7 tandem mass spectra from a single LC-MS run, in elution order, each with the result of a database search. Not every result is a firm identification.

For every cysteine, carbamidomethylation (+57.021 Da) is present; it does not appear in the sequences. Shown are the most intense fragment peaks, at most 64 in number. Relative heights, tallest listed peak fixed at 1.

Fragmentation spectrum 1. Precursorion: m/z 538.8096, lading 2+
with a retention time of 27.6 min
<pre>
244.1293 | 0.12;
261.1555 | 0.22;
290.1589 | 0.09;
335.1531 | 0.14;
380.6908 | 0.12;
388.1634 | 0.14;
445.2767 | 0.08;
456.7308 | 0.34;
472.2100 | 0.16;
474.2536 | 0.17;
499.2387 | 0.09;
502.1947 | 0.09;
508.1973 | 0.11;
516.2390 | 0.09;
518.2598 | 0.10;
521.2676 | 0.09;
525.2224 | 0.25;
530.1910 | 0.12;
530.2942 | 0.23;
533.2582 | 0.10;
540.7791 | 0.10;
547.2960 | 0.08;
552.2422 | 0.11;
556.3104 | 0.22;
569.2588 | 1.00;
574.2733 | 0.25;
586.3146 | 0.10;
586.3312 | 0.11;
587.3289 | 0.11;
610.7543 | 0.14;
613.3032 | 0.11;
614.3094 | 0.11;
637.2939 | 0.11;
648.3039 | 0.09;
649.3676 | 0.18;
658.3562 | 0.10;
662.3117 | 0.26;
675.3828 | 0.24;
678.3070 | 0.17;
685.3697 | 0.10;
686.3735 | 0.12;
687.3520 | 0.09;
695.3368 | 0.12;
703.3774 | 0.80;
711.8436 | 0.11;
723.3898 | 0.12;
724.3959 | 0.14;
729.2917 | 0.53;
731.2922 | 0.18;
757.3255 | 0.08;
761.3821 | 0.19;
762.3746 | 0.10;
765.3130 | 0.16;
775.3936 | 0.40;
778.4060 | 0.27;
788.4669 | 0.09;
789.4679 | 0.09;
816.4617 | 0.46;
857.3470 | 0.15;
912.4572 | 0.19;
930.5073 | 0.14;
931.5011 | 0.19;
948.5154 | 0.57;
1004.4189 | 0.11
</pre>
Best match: KGLEQFINK (prob. 0.98)
What each peak is: 244.13: y2-17 | 261.16: y2 | 518.26: int. LEQF | 530.29: prec-17^2+ | 556.31: b5 | 649.37: y5 | 675.38: a6 | 685.37: b6-18 | 703.38: b6 | 761.38: y6-17 | 778.41: y6 | 788.47: a7 | 789.47: a7 13C | 816.46: b7 | 930.51: b8 | 948.52: y8

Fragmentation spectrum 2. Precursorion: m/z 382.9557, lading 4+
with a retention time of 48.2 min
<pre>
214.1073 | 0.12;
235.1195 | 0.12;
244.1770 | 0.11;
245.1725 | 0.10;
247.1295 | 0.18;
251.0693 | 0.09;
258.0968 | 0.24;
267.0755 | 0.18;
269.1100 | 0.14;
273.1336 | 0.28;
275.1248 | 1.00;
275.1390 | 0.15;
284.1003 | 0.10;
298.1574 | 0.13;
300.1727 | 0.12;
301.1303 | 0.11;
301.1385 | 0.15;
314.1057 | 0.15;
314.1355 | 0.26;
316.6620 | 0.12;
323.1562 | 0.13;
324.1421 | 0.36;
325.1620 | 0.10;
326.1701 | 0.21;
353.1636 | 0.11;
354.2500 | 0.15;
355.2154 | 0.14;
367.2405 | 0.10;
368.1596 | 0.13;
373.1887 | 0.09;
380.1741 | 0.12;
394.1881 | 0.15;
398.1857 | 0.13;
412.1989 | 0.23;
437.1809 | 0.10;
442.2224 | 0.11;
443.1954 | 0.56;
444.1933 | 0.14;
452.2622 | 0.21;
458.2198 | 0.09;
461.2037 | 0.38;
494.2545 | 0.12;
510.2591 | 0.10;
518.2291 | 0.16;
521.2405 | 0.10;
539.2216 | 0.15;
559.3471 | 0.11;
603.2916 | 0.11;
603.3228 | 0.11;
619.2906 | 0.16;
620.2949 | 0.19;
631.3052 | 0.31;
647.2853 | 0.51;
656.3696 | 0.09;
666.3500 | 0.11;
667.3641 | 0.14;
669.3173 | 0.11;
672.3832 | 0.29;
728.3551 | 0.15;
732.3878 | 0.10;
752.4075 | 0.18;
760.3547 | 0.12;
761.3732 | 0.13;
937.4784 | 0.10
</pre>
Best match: unknown

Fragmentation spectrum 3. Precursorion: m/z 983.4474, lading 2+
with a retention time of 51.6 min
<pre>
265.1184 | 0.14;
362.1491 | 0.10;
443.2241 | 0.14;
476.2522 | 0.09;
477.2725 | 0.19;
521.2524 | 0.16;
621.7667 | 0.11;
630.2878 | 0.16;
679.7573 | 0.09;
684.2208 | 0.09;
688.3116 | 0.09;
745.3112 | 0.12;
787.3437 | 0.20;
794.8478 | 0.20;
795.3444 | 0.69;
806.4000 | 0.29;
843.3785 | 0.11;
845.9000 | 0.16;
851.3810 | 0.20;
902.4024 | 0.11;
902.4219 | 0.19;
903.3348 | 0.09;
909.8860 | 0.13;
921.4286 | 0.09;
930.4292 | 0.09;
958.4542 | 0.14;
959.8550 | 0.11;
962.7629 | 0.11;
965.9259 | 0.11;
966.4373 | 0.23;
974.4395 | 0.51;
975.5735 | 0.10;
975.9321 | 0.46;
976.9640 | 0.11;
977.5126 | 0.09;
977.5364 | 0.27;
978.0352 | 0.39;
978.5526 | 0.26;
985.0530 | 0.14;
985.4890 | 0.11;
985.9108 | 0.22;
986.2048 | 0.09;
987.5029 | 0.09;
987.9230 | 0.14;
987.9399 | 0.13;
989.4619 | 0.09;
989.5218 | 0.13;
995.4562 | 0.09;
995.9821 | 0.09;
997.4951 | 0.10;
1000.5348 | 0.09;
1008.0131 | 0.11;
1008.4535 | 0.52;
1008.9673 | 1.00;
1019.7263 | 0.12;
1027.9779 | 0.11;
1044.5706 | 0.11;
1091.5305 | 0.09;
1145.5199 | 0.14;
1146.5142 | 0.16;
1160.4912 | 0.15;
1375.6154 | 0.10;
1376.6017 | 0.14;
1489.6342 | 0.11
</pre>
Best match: YTIVDDNHSDWVSCVR (prob. 0.99)
What each peak is: 265.12: b2 | 477.27: b4 | 521.25: y4 | 621.77: y10-17^2+ | 630.29: y10^2+ | 745.31: y12^2+ | 794.85: y13^2+ | 806.40: y6 | 851.38: y14^2+ | 921.43: y7 | 974.44: prec-18^2+ | 1008.45: y8 | 1145.52: y9 | 1146.51: y9 13C | 1160.49: b10

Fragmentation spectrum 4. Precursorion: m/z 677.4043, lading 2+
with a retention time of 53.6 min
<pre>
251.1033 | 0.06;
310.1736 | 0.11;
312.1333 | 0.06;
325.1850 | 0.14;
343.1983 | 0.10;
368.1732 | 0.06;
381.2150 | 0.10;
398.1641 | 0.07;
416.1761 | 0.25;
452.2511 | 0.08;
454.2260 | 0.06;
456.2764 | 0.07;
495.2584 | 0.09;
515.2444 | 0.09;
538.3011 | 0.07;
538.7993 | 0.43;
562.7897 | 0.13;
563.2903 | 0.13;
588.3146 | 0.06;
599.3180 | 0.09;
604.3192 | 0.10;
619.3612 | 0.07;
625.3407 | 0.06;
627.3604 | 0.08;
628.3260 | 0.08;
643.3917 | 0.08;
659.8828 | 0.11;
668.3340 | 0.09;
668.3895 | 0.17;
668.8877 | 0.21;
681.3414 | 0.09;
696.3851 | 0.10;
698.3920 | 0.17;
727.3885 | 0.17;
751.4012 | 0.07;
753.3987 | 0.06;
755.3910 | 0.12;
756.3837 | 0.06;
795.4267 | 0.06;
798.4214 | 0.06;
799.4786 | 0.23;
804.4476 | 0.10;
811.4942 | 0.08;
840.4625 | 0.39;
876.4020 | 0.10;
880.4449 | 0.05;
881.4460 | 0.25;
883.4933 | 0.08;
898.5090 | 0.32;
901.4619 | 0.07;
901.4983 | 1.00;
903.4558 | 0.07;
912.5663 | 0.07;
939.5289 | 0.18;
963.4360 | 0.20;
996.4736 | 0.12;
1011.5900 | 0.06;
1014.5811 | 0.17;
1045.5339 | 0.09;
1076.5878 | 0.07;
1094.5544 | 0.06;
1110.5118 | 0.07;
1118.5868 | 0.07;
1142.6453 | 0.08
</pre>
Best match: GRDLIGVQNLLR (prob. 0.70)
What each peak is: 312.13: b3-17 | 538.30: b5-17 | 643.39: y5 | 668.39: prec-18^2+ | 668.89: prec-17^2+ | 799.48: y7 | 912.57: y8

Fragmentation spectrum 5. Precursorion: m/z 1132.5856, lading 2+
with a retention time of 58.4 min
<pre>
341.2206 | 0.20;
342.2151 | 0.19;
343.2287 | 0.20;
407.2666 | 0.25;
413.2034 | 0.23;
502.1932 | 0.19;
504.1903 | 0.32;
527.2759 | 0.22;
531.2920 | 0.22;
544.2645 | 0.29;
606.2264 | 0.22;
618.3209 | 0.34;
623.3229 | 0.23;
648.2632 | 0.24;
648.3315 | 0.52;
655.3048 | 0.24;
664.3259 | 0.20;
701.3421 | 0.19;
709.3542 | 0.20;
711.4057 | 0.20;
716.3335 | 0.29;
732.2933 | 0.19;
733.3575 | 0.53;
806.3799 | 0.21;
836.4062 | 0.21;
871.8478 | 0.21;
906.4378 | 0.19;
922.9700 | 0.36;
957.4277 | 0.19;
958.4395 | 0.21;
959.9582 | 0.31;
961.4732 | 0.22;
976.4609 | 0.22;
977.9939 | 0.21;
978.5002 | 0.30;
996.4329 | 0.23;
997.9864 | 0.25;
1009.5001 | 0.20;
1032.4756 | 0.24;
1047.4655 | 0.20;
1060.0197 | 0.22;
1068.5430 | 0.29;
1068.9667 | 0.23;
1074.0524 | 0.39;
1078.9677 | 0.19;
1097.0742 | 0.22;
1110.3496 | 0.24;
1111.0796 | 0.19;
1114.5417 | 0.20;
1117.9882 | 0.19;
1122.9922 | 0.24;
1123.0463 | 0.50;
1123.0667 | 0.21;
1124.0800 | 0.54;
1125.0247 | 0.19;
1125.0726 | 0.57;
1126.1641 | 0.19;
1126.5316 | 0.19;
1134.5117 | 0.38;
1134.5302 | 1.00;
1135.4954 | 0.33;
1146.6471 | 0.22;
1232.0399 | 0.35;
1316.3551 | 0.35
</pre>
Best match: LNAEVQQWKARYESEGISR (prob. 0.30); or KYQPTDATTNPSLILSAANMK (prob. 0.20)
What each peak is, taking the likeliest candidate: 527.28: b5 | 544.26: y5-17 | 648.33: y6 | 1124.08: prec-17^2+

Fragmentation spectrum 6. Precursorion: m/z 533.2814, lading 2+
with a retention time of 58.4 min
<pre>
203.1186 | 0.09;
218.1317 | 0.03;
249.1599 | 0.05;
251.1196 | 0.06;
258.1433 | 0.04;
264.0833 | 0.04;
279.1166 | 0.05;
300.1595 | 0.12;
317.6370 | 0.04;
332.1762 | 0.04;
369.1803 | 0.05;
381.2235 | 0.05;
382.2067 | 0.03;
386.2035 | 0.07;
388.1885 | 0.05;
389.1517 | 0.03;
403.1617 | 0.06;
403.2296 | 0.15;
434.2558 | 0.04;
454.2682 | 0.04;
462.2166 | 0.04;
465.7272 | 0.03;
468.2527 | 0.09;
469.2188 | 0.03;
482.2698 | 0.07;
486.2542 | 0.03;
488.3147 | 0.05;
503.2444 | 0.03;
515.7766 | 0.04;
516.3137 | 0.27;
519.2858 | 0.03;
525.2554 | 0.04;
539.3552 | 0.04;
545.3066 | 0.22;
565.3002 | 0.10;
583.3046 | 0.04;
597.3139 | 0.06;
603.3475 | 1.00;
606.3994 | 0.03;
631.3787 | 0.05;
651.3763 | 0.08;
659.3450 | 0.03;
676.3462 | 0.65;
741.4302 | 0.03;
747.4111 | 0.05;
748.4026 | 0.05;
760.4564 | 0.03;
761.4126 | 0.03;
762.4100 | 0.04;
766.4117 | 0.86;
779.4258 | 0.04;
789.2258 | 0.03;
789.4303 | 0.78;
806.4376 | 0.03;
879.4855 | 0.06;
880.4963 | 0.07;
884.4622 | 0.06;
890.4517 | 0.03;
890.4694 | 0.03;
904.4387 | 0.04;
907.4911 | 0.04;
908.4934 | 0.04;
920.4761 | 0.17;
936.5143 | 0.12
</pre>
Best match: EGLYSILDR (prob. 0.95)
What each peak is: 300.16: b3 | 386.20: y3-17 | 403.23: y3 | 516.31: y4 | 603.35: y5 | 748.40: y6-18 | 766.41: y6 | 879.49: y7 | 936.51: y8

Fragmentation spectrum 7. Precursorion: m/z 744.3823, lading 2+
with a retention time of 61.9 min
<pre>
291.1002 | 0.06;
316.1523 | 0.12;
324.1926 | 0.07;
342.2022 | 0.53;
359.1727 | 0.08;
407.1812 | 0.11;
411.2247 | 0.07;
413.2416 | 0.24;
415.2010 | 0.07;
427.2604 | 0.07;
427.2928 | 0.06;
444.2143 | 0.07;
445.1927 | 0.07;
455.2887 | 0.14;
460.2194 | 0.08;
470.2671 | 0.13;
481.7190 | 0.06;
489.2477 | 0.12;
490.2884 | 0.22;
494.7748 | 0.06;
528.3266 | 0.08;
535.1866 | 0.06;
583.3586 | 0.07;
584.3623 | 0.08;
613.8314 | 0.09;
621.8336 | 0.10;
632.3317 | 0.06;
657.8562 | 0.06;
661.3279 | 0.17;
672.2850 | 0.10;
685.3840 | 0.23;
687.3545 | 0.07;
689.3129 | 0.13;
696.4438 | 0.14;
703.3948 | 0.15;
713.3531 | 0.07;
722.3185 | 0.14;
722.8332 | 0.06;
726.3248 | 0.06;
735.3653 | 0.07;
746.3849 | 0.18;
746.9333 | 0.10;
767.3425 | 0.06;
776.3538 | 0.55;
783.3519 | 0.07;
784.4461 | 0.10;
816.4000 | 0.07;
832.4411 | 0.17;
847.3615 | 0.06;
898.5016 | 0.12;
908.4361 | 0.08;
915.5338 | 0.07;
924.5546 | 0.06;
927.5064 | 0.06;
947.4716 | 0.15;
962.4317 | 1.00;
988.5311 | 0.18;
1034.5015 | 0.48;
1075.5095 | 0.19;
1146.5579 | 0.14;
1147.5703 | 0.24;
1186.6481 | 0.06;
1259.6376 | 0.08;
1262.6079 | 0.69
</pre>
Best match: VELAIWDTAGQER (prob. 0.98)
What each peak is: 324.19: b3-18 | 342.20: b3 | 413.24: b4 | 415.20: int. IWD | 481.72: y8^2+ | 489.25: y4 | 661.33: y6 | 735.37: prec-18^2+ | 776.35: y7 | 962.43: y8 | 1075.51: y9 | 1146.56: y10 | 1259.64: y11
Probable second peptide in the scan: IIDLSDENVTELK, 2+, precursor 744.89. Ions: 455.29: b4 | 490.29: y4 | 703.39: y6 | 832.44: y7 | 947.47: y8 | 1034.50: y9 | 1262.61: y11

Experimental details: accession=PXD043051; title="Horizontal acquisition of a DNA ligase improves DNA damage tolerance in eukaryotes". Material from Adineta vaga was analysed. Conditions of this sample: material: whole animal soluble protein extract. The proteins underwent trypsin digestion. Mass spectrometer used: timsTOF Pro.